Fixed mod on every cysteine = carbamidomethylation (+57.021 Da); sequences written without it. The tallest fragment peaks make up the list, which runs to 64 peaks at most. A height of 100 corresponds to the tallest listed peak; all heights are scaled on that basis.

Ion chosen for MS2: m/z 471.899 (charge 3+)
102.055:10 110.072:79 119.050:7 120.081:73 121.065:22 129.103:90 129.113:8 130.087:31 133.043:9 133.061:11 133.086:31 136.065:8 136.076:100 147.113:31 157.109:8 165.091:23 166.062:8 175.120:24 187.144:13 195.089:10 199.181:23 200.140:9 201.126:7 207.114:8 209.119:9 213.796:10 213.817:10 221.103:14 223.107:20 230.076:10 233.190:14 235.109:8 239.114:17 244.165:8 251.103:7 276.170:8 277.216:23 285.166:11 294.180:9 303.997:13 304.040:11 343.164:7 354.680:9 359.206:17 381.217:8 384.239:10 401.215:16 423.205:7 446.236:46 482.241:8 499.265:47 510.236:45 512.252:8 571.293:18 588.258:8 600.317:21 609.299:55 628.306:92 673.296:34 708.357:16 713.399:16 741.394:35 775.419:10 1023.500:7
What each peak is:
* 136.08 = Y immonium
* 628.31 = b(5)
* 609.30 = y(5)-CH4SO
* 499.27 = b(4)
* 446.24 = y(4)-CH4SO
* 510.24 = y(4)
* 741.39 = b(6)
* 673.30 = y(5)
* 175.12 = y(1)
* 600.32 = a(5)
* 359.21 = y(3)-CH4SO
* 713.40 = a(6)
* 285.17 = b(2)
* 102.06 = E immonium
* 384.24 = b(3)
* 129.11 = a(1)
* 276.17 = y(2)
* 157.11 = y(1)-H2O
* 482.24 = b(4)-NH3
* 343.16 = internal QVD
* 423.21 = y(3)
Candidates: {"RQVDELYSM[+15.9949]TR": 0.99}
Molecular formula: C58H96N18O21S | Theoretical neutral mass: 1412.6718 Da | Cleavages seen: 9 of 10 | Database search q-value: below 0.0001 | Stretches of unproven order: R1-Q2

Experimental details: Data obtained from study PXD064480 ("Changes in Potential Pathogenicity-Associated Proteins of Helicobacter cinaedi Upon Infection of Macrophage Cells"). Species sampled: Helicobacter cinaedi CCUG 18818 = ATCC BAA-847. The protein sample was treated with trypsin for digestion. Instrument used: Q Exactive HF.